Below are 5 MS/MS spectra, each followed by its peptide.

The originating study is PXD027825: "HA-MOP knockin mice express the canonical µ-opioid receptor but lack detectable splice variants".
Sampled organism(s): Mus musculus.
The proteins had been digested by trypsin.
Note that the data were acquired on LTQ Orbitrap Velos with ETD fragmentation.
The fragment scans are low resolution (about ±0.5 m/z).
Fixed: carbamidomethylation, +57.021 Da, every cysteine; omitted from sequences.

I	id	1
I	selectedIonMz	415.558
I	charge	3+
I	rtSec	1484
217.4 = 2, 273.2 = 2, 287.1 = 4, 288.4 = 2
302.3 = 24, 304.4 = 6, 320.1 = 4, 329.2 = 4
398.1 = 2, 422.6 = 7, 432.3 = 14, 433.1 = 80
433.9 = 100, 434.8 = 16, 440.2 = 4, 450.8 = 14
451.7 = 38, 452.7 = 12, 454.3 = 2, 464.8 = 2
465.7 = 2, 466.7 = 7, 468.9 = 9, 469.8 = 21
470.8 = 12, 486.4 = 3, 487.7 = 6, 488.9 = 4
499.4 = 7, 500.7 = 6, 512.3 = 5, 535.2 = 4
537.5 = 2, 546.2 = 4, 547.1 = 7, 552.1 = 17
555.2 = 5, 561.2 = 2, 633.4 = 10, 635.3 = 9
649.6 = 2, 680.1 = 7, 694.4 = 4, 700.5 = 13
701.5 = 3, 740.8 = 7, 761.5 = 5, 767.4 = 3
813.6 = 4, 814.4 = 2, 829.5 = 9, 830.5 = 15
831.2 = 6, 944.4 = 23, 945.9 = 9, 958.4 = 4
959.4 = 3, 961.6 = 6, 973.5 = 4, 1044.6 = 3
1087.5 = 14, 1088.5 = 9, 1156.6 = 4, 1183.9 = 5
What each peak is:
  302.3 c2
  633.4 z5
  700.5 c6
  829.5 c7
  944.4 z8
  1087.5 c9
Candidate: RKLPTSEEER (confidence 90%)
Modified residues: none; Formula: C51H89N17O19; Backbone bonds with an ion: 5 of 9; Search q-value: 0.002

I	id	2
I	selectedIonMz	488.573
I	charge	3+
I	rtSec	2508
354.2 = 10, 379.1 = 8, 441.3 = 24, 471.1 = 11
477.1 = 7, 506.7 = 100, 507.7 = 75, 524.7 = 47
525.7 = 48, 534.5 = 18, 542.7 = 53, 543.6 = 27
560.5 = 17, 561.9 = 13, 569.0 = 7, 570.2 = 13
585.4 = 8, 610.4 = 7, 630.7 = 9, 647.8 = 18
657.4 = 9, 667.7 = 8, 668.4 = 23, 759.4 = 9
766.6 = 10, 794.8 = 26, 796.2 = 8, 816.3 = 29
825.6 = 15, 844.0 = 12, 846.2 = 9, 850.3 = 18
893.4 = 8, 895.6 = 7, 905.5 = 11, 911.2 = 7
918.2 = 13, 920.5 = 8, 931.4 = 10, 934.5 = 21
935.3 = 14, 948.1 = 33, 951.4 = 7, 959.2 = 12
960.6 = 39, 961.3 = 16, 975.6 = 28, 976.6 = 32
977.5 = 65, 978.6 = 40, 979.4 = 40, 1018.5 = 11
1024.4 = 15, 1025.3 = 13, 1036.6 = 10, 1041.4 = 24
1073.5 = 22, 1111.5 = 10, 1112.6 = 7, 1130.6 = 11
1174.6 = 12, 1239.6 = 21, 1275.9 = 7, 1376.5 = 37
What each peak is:
  354.2 c3
  441.3 c4
  570.2 c5
  657.4 c6
  895.6 z8
  1024.4 z9
  1111.5 z10
  1174.6 c11
  1239.6 z11
  1376.5 z12
Candidate: AHQSESHLPIGCK (confidence 90%)
Modified residues: only the fixed ones; Formula: C61H98N20O20S; Backbone bonds with an ion: 7 of 12; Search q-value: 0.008; Source protein: Breast cancer anti-estrogen resistance protein 3 homolog (Bcar3, Q9QZK2); Protein positions: 330-342

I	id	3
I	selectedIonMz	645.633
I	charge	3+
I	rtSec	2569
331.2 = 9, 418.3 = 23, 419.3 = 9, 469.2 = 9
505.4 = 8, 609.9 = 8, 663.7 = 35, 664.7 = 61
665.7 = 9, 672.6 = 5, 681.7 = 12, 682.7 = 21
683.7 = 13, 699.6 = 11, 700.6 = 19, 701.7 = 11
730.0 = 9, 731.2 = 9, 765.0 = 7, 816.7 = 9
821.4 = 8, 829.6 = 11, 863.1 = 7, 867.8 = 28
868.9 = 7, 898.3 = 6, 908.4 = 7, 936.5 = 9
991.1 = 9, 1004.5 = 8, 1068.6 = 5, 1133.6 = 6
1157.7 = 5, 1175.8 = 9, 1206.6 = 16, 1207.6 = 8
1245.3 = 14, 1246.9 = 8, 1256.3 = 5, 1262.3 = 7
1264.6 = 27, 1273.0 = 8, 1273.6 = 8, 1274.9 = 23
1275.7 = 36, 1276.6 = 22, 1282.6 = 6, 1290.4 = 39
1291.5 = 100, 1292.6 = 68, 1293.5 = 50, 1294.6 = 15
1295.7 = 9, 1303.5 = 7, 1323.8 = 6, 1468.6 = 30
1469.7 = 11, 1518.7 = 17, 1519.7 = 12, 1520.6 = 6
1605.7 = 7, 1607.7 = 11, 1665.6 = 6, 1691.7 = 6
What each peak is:
  331.2 z3
  418.3 c3
  505.4 c4
  867.8 c14²⁺
  1133.6 z9
  1206.6 c10
  1303.5 z11
  1468.6 c12
  1518.7 z13
  1605.7 c13
  1665.6 z14
Candidate: RPFSQGLQQM[Oxidation]M[Oxidation]DHEAK (confidence 90%)
Modified residues: oxidation on M10 and oxidation on M11; Formula: C80H127N25O27S2; Backbone bonds with an ion: 9 of 15; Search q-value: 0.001; Source protein: Mitochondrial inner membrane m-AAA protease component paraplegin (Spg7, Q3ULF4); Protein positions: 689-704

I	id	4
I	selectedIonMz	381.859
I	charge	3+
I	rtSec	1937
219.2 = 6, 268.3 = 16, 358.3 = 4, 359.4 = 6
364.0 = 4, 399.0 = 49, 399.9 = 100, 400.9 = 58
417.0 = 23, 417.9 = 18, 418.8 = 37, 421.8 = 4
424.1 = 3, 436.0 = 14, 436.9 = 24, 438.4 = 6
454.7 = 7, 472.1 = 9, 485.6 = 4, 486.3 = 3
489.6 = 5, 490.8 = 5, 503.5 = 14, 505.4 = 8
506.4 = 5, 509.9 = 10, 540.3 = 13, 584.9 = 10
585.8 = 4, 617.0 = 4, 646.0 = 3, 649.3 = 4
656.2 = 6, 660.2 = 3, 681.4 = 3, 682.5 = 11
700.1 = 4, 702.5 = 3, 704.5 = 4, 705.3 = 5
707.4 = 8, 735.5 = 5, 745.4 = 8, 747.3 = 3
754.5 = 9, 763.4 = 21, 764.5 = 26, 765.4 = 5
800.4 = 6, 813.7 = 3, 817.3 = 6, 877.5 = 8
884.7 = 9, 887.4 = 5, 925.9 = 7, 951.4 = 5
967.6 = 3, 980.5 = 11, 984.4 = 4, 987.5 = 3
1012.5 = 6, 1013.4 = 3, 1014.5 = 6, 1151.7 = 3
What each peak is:
  268.3 z2
  438.4 z4
  704.5 z6
  707.4 c5
  764.5 c6
  877.5 c7
  980.5 z8
Candidate: M[Oxidation]YIEHGIHK (confidence 90%)
Modified residues: oxidation on M1; Formula: C51H78N14O14S; Backbone bonds with an ion: 5 of 8; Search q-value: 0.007; Source protein: Interleukin-1 receptor accessory protein (Il1rap, Q61730); Protein positions: 149-157

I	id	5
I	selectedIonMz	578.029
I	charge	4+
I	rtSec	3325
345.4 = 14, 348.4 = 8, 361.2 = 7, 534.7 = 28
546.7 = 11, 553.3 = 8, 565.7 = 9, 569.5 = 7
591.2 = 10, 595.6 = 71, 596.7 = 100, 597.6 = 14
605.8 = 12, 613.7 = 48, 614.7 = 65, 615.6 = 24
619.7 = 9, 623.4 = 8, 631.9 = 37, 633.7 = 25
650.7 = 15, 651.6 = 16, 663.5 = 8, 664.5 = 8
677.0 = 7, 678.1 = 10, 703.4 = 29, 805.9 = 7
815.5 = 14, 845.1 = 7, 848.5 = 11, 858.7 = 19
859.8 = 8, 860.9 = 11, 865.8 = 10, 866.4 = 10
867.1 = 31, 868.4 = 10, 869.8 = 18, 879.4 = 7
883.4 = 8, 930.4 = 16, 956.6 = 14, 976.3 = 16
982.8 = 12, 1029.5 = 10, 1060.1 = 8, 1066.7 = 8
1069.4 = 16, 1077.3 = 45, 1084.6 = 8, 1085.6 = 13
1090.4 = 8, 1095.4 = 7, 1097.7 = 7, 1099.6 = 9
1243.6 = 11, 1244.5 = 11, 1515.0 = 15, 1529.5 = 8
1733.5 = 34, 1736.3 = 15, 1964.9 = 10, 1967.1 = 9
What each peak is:
  348.4 c3
  361.2 z3
  534.7 z10²⁺
  565.7 c10²⁺
  591.2 z11²⁺
  619.7 z12²⁺
  815.5 c7
  1069.4 z20²⁺
  1243.6 c11
Candidate: RSSEPQLCPGNTPKPPGESDR (confidence 90%)
Modified residues: only the fixed ones; Formula: C94H153N31O35S; Backbone bonds with an ion: 7 of 20; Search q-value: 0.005; Source protein: SH2 domain-containing protein 3C (Sh2d3c, Q9QZS8); Protein positions: 440-460